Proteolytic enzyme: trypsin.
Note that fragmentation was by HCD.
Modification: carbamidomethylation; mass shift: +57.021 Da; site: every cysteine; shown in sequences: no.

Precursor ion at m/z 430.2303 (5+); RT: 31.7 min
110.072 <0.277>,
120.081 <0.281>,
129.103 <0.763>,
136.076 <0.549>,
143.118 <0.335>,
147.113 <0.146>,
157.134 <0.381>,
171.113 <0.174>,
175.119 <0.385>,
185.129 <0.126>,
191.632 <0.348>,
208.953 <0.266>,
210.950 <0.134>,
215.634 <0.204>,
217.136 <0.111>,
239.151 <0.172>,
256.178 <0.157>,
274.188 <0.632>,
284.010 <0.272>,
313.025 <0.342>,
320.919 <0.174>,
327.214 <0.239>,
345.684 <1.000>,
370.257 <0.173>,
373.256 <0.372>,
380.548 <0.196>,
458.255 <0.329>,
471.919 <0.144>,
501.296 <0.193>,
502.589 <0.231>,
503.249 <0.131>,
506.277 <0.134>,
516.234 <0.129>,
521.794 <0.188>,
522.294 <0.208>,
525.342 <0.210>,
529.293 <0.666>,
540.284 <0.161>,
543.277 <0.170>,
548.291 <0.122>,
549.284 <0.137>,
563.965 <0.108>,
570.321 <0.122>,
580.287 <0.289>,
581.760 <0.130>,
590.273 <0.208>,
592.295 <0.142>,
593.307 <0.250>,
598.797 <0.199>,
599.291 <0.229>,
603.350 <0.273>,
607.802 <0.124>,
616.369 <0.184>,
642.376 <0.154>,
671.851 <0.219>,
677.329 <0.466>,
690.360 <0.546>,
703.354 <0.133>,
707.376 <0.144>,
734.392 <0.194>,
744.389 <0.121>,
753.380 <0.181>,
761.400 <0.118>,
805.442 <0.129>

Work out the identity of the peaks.
110.072: imm(H); 136.076: imm(Y); 157.134: AI-CO internal; 175.119: y1+; 185.129: AI internal; 239.151: b2-NH3+; 256.178: b2+; 274.188: y2+; 327.214: b3+; 373.256: y3+; 458.255: b4+; 471.919: b12+++; 501.296: a5+; 502.589: y12+++; 522.294: b9-H2O++; 529.293: b5+; 540.284: y13+++; 549.284: b14+++; 563.965: y14+++; 592.295: b15+++; 598.797: y10-H2O++; 599.291: y10-NH3++; 603.350: y5+; 607.802: y10++; 642.376: b6+; 671.851: y11++; 707.376: b12++; 734.392: y6+; 753.380: y12++; 805.442: b7+

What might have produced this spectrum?
VRAMAIYKQSQHMTEVVR
Probability correct: 0.99

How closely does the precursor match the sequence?
The calculated m/z is 430.2301, so the error is +0.5 ppm.

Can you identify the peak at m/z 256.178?
The peak at m/z 256.178 is the ion b2+, which here means the first 2 residues (VR), charge 1+.

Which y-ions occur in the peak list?
y1, y2, y3, y5, y6, y10, y11, y12, y13 and y14.